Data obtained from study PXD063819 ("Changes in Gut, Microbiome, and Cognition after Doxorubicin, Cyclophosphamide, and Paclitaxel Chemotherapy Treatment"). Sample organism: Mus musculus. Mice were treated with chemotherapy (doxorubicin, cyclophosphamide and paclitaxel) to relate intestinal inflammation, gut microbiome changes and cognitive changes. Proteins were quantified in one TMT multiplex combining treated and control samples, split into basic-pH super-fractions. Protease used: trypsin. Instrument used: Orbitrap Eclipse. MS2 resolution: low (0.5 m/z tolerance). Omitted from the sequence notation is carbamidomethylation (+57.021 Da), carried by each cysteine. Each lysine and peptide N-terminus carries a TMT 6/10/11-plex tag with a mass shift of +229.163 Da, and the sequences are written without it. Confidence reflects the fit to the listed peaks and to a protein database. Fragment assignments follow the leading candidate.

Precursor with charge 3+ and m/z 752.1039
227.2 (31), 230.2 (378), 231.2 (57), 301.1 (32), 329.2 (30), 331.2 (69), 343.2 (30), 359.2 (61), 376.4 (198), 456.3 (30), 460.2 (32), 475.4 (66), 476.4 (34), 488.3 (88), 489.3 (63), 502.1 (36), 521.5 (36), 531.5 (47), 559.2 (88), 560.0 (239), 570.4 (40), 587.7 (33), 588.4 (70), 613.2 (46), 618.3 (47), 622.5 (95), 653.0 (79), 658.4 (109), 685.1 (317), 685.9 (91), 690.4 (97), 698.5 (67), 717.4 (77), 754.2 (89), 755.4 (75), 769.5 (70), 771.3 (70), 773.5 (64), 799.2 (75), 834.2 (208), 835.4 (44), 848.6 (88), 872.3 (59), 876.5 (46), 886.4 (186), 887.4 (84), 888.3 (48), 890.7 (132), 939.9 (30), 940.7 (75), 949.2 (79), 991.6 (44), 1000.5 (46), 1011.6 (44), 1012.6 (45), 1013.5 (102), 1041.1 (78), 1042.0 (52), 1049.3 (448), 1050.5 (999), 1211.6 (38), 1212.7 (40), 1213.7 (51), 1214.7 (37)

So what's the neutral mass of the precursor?
First m/z − 1.00728, then × 3: 2253.290 Da.

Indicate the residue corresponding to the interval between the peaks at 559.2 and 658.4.
Spacing 99.2 -> valine (V), residue mass 99.1.

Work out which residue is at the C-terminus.
Lysine [K].

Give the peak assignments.
376.4 is y1+, 475.4 is y2+, 588.4 is y3+, 717.4 is y4+, 1011.6 is y6+, 685.1 is y7++, 799.2 is y9++, 488.3 is b2+, 559.2 is b3+, 658.4 is b4+, 771.3 is b5+, 886.4 is b6+, 622.5 is b7++, 769.5 is b9++, 834.2 is b10++, 890.7 is b11++, 570.4 is y3-H2O+, 331.2 is a1+, 460.2 is a2+, 848.6 is y5+ or y10++, 887.4 is b6+ M+1

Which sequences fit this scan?
EEAVIDKYMELVK
Posterior probability: 0.99

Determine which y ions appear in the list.
y1, y2, y3, y4, y6, y7 and y9.

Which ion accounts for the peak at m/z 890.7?
The ion observed at m/z 890.7 is b11++. It represents the first 11 residues (EEAVIDKYMEL), charge 2+.

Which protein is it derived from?
All-trans-retinol 13,14-reductase (Retsat, Q64FW2), residues 186 to 198.

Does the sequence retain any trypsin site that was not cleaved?
It contains 1, located after K7.